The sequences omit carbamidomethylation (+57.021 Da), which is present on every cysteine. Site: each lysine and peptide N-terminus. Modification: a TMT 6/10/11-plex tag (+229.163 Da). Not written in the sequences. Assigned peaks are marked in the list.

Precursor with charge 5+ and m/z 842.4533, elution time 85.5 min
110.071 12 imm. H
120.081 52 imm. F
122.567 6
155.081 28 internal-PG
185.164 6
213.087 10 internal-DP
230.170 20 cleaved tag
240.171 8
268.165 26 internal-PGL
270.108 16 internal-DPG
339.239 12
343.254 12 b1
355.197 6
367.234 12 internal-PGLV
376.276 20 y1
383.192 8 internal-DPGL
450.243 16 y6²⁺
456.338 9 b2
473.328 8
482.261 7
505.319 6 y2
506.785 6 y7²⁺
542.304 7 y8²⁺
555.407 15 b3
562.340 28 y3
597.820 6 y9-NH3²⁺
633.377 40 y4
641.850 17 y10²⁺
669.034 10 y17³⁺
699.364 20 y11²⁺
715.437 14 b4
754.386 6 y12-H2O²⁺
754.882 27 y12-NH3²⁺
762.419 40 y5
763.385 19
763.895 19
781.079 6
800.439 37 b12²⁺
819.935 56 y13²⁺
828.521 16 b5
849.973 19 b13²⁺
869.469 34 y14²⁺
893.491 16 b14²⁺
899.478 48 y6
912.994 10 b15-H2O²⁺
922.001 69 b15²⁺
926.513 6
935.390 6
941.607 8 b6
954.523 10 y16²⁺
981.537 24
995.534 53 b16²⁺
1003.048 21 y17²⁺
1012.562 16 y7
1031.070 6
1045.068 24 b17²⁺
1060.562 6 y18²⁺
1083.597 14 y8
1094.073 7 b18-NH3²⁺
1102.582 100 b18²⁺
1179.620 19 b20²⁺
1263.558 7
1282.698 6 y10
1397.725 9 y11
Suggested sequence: ILVCLLQGSRDDVSGFVDPGLVLQDAQALHEAGEK (99%)
Precursor mass error: -1.2 ppm
Matched intensity: 88%
Backbone bonds with an ion: 27 of 34
Source protein: Annexin A8 (Anxa8, O35640)
Protein positions: 158-192
Taxon: Mus musculus
Neutral mass: 4207.230 Da
Stretches of unproven order: Q7-D12, L23-Q24, A26-Q27

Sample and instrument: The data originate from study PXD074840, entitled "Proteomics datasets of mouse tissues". Species of origin: Mus musculus. Experimental condition: strain: C57BL/6N; sex: male and female mixed in TMT set. Protease for the digest: trypsin. How were the spectra acquired? On Orbitrap Exploris 240, using HCD.